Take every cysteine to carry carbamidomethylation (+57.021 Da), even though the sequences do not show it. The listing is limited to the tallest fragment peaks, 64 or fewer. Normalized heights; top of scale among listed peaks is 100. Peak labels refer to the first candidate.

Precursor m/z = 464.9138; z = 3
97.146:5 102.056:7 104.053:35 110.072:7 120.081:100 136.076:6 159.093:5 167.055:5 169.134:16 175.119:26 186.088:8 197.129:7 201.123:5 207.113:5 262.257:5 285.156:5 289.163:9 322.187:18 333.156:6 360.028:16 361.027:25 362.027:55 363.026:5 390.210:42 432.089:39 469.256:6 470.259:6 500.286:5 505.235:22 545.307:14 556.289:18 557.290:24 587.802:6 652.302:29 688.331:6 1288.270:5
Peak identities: 120.081 immonium F, 390.210 y4, 652.302 y6, 175.119 y1, 505.235 y5, 169.134 int(VP-CO), 545.307 b5, 289.163 y3, 186.088 int(AN), 197.129 int(VP), 333.156 int(FAN), 285.156 int(ANV)
Call: IFANVPVFDTGGR (almost certain, 99%)
Mods: none; Elemental formula: C64H97N17O18; Precursor error: -0.1 ppm; Matched intensity: 47%; Bonds covered: 6 of 12; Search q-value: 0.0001; Neutral mass: 1391.720 Da

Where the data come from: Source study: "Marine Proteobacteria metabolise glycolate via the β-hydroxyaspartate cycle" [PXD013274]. The origin of the sample is Paracoccus denitrificans PD1222. Conditions of this sample: strain: PD1222; material: cells; time: mid-exponential phase; extract: SDS lysate, tryptic peptides (SP3). The protease used was trypsin. Run on Q Exactive.